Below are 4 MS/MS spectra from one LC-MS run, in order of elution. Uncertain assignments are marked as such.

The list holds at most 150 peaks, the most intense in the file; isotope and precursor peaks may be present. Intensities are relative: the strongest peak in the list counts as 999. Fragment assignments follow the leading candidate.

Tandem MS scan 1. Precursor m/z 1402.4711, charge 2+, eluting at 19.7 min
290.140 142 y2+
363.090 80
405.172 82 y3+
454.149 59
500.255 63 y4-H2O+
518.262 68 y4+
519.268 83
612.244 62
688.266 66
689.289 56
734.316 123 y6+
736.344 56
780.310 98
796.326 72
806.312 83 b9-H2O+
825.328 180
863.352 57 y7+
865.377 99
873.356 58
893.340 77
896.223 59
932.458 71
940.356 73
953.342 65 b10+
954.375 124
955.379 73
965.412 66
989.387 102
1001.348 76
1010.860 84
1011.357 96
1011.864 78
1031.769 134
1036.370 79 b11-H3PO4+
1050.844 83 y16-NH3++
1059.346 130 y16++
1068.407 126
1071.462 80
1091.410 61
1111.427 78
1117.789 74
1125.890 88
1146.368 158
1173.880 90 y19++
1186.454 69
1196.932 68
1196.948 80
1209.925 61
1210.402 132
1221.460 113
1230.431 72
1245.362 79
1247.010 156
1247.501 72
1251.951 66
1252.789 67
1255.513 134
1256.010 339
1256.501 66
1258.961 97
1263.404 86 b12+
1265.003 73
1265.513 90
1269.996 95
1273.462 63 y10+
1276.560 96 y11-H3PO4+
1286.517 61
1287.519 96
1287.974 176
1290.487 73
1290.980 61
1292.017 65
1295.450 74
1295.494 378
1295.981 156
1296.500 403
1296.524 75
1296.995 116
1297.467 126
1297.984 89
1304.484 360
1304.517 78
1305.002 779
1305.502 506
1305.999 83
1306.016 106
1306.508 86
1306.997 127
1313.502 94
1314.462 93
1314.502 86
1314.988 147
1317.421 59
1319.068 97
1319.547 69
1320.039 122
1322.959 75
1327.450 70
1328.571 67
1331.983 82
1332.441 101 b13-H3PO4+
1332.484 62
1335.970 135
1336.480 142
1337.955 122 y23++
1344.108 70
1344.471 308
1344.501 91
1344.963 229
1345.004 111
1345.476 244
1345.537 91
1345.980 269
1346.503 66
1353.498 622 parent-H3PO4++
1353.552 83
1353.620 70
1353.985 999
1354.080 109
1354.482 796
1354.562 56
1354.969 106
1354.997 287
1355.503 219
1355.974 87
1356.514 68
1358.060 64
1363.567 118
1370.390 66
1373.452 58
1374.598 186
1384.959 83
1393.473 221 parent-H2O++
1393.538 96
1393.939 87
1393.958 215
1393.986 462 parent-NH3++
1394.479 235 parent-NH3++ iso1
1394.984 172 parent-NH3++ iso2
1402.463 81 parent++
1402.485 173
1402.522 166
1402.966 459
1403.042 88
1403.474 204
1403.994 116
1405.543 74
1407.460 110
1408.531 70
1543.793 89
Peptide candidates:
- EGEAAGGDHET[Phospho]ES[Phospho]TS[Phospho]DKETDIDDR | 0.35
- EGEAAGGDHET[Phospho]ES[Phospho]TSDKET[Phospho]DIDDR | 0.15
- EGEAAGGDHET[Phospho]ES[Phospho]T[Phospho]SDKETDIDDR | 0.05
These differ only in where the modification sits.

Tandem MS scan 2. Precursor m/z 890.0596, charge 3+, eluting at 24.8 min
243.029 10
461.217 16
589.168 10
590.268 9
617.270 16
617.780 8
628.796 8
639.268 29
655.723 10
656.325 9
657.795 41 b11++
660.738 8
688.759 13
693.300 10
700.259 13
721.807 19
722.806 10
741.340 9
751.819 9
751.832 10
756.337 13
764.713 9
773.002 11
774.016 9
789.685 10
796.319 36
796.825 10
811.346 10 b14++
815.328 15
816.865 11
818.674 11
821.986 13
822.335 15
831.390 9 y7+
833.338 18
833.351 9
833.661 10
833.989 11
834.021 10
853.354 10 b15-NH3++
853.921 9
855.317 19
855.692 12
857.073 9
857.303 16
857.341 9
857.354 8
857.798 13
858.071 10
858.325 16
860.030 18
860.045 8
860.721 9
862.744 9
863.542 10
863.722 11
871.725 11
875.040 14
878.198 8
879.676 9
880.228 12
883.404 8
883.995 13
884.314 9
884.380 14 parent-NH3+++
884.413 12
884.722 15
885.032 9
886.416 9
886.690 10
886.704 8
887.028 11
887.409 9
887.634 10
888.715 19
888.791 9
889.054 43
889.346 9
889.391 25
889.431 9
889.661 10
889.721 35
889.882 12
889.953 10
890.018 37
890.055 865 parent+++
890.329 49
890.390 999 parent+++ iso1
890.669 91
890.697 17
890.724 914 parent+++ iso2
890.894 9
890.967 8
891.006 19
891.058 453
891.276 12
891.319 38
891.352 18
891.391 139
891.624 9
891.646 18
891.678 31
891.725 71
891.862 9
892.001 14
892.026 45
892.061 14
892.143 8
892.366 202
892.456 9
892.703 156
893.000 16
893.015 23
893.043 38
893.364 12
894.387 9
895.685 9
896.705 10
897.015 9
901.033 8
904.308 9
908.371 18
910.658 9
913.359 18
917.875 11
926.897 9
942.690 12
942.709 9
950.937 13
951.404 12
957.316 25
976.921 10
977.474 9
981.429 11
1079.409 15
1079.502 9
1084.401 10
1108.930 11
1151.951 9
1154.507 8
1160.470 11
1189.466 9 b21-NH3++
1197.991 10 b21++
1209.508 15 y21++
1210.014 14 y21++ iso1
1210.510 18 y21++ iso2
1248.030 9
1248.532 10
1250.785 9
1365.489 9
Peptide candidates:
- HLVTQGRES[Phospho]PEGSYTDDANQEVR | 0.45
- HLVTQGRESPEGSY[Phospho]TDDANQEVR | 0.05
- HLVT[Phospho]QGRESPEGSYTDDANQEVR | 0.05
These differ only in where the modification sits.

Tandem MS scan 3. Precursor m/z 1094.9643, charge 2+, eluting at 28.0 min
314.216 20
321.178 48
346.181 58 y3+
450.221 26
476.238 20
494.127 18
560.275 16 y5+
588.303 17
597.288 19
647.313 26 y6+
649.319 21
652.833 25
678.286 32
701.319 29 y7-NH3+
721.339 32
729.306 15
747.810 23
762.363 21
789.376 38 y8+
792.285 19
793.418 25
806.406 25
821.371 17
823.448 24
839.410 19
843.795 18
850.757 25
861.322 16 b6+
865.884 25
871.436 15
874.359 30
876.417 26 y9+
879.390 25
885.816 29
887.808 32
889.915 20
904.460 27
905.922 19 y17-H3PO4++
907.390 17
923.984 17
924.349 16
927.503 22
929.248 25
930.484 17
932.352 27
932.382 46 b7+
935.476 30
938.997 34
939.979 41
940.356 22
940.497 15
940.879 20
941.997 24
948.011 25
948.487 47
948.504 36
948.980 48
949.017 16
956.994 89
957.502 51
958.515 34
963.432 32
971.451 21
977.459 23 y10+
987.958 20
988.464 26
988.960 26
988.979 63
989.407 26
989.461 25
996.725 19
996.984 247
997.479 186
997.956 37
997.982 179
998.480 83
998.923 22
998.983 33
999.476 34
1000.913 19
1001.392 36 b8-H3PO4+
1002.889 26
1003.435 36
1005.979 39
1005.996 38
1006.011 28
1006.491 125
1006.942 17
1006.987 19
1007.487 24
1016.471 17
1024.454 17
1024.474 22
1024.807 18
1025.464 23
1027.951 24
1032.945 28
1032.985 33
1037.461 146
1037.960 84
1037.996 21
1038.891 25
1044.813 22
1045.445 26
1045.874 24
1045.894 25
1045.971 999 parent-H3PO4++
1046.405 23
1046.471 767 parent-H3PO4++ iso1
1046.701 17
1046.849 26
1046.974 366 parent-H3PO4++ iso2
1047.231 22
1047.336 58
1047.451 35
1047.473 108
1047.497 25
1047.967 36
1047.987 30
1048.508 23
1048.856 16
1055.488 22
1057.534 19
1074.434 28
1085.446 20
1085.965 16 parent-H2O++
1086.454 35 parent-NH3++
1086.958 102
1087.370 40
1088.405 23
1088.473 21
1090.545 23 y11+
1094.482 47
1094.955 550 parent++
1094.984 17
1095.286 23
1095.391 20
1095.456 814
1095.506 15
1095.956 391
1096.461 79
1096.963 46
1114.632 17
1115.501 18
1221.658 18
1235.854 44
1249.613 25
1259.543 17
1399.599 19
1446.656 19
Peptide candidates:
- LS[Phospho]RS[Phospho]RTAS[Phospho]LTSAASVDGNR | 0.50
- LS[Phospho]RSRT[Phospho]AS[Phospho]LTSAASVDGNR | 0.20
- LSRS[Phospho]RT[Phospho]AS[Phospho]LTSAASVDGNR | 0.10
- LS[Phospho]RS[Phospho]RT[Phospho]ASLTSAASVDGNR | 0.05
These differ only in where the modification sits.
Protein match: Protein NDRG2 (NDRG2, Q9UN36)

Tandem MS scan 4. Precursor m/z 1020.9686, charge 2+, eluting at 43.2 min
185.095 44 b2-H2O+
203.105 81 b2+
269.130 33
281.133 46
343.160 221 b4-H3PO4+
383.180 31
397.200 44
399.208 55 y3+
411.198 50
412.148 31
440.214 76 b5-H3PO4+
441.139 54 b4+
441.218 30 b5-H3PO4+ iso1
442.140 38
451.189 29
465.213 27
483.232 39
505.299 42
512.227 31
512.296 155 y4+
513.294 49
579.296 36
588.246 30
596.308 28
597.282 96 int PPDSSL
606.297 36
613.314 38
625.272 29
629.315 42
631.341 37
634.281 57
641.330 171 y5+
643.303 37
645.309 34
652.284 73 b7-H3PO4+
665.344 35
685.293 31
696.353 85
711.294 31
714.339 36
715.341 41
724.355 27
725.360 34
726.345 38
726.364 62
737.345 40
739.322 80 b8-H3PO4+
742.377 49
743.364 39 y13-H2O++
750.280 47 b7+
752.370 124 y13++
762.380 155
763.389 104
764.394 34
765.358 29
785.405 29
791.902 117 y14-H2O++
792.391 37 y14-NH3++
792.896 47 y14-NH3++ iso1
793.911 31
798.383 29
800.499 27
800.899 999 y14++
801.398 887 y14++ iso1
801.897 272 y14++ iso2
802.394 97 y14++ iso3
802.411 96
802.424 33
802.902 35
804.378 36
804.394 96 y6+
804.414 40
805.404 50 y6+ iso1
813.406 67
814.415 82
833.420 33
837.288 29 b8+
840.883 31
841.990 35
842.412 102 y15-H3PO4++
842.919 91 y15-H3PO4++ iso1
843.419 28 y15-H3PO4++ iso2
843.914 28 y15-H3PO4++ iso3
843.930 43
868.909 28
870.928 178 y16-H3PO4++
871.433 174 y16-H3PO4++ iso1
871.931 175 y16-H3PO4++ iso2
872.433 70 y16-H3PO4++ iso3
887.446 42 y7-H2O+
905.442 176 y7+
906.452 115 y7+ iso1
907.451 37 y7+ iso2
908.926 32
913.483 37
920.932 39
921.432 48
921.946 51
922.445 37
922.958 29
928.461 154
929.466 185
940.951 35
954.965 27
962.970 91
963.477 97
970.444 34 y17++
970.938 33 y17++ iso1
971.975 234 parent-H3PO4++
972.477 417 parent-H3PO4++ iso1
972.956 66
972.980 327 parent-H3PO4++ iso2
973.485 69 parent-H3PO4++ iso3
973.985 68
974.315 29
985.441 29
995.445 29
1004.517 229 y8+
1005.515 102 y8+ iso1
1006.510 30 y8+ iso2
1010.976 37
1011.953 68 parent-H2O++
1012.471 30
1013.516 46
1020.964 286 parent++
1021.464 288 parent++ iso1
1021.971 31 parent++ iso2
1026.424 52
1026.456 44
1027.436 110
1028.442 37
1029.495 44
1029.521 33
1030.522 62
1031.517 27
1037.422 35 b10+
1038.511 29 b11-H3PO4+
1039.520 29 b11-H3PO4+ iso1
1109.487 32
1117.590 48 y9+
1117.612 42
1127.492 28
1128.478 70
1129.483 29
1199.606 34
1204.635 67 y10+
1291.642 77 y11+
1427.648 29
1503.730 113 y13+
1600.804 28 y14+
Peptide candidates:
- TTGT[Phospho]PPDSSLVTYELHSR | 0.99
Modified residues: phosphorylation on T4
Protein match: Dynactin subunit 2 (DCTN2, Q13561)

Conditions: This sample is of Homo sapiens origin. Peptides were generated by digestion with trypsin. Acquisition instrument: autoflex.